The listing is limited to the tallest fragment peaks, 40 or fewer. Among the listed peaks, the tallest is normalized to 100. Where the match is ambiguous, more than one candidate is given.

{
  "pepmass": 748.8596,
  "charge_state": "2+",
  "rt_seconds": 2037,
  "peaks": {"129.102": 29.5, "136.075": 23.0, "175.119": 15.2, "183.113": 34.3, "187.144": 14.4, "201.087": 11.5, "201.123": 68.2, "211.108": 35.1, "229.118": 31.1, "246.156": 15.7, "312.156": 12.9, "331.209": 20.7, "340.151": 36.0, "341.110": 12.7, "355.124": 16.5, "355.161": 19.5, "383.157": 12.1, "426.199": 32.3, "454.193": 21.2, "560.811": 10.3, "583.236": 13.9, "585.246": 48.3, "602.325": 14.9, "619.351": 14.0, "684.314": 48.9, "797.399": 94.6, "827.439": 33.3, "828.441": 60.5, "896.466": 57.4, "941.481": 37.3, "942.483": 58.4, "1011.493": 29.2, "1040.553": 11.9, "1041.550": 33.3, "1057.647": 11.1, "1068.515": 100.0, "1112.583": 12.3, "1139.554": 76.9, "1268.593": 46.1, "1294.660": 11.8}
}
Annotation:
- y1, 175.119
- y4, 585.246
- y5, 684.314
- y6, 797.399
- y7, 896.466
- y8, 1011.493
- y9, 1068.515
- y10, 1139.554
- y11, 1268.593
- b2, 229.118
- b2-H2O, 211.108
- b3-H2O, 340.151
- b6-H2O, 583.236
- a2, 201.123
- internal EA, 201.087
- immonium Y, 136.075
First choice: EVEAGDVLVC(cam)YSR
P(correct): 99%
Calculated monoisotopic mass: 1495.6977 Da
Precursor mass error: +4.6 ppm
Protein: Peptidase E (Fjoh_1772, A5FJ09)

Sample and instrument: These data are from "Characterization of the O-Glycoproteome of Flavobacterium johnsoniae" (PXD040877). The sample is from Flavobacterium johnsoniae UW101. The enzyme used for digestion was trypsin. Tandem mass spectra were obtained on Orbitrap Fusion Lumos.